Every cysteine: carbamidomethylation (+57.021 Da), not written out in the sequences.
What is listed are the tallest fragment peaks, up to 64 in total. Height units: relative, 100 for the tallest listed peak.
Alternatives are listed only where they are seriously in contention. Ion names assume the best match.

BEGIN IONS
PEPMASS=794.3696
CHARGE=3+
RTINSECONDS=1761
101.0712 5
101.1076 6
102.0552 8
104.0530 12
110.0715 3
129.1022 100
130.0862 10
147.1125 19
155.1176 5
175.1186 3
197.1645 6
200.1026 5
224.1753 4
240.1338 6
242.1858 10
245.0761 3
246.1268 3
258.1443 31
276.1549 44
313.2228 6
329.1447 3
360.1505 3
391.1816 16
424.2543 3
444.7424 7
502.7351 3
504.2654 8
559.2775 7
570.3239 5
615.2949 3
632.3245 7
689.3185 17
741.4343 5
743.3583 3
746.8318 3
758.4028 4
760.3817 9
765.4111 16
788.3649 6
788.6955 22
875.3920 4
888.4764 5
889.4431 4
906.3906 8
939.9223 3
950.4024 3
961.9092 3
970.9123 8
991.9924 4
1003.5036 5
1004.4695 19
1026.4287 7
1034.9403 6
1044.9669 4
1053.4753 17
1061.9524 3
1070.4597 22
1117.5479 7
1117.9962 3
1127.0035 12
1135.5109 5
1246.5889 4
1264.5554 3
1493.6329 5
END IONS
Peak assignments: 147.1125 y1+ +K | 276.1549 y2+ +E | 391.1816 y3+ +D | 504.2654 y4+ +L | 632.3245 y5+ +Q | 760.3817 y6+ +Q | 888.4764 y7+ +K | 444.7424 y7++ | 1003.5036 y8+ +D | 1117.5479 y9+ +N | 559.2775 y9++ | 1246.5889 y10+ +E | 689.3185 y11++ +M | 746.8318 y12++ +D | 906.3906 y15++ +STM | 970.9123 y16++ +E | 1034.9403 y17++ +Q | 1070.4597 y18++ +A | 1127.0035 y19++ +L | 242.1858 b2+ +KL | 313.2228 b3+ +A | 570.3239 b5+ +QE | 758.4028 b7+ +ST | 889.4431 b8+ +M | 1004.4695 b9+ +D | 502.7351 b9++ | 1135.5109 b10+ +M | 1264.5554 b11+ +E | 1493.6329 b13+ +ND | 875.3920 b15++ +KQ | 1053.4753 b18++ +QLD | 1117.9962 b19++ +E | 129.1022 y1-H2O+ | 130.0862 y1-NH3+ | 258.1443 y2-H2O+ | 615.2949 y5-NH3+ | 743.3583 y6-NH3+ | 961.9092 y16-H2O++ | 1026.4287 y17-NH3++ | 1061.9524 y18-NH3++ | 224.1753 b2-H2O+ | 424.2543 b4-NH3+ | 1044.9669 b18-NH3++ | 101.1076 a1+ | 788.3649 parent-H2O+++ | 788.6955 parent-NH3+++ | 200.1026 AQ internal | 245.0761 DE internal | 329.1447 AQE internal | 101.0712 Imm-Q | 102.0552 Imm-E | 104.0530 Imm-M
ID: KLAQESTMDMENDKQQLDEK (99%)
Cleavages seen: 18 of 19 | Organism: Homo sapiens

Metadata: The analysed material came from Homo sapiens. The spectra were recorded with HCD fragmentation.